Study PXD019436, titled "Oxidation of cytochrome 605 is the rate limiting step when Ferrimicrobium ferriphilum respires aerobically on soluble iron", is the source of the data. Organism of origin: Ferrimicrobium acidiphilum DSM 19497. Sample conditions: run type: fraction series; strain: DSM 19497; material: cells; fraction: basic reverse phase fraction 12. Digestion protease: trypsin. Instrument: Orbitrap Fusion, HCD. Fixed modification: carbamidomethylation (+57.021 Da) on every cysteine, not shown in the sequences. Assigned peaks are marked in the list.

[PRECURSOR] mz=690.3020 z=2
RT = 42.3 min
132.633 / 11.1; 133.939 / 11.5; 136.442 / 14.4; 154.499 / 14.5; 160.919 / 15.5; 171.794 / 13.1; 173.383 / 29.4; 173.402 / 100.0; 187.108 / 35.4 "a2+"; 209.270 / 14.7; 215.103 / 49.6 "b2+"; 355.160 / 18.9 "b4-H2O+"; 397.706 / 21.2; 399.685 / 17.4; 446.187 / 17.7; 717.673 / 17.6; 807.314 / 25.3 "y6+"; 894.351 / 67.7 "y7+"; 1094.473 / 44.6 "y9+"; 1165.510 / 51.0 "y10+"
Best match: DVASISDDDQ[Deamidated]WK, probability 80%
Measured neutral mass: 1378.589 Da